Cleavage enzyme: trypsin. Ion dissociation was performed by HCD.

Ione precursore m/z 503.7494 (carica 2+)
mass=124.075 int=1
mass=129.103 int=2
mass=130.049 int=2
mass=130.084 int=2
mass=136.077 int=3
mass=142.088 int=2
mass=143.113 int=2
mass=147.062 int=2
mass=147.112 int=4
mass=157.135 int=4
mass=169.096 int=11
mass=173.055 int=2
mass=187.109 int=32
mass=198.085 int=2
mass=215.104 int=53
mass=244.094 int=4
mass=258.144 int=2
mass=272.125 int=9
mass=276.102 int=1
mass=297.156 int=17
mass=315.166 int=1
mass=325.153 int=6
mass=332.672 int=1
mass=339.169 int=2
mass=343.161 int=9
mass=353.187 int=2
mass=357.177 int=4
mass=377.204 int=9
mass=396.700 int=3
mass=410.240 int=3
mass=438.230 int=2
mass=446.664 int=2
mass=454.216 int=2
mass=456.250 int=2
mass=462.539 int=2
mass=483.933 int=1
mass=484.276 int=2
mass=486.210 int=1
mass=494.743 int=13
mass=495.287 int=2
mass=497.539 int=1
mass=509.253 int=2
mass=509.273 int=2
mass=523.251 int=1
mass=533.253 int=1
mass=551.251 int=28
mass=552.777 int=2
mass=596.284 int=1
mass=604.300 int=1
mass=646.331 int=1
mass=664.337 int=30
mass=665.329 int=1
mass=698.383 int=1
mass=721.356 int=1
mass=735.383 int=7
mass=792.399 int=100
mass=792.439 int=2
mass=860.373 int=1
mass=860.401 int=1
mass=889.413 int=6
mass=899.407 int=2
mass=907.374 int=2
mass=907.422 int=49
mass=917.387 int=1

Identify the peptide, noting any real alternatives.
{"VDGALC(pam)TEK": "90%"}

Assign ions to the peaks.
147.112  y1
377.204  y3
551.251  y4
664.337  y5
332.672  y5^2
735.383  y6
792.399  y7
396.700  y7^2
907.422  y8
454.216  y8^2
215.104  b2
272.125  b3
343.161  b4
456.250  b5
860.373  b8
129.103  y1-H2O
130.084  y1-NH3
258.144  y2-H2O
646.331  y5-H2O
889.413  y8-H2O
325.153  b4-H2O
438.230  b5-H2O
187.109  a2
315.166  a4
494.743  precursor-H2O^2
173.055  int DG
244.094  int DGA
276.102  int C(pam)T
357.177  int DGAL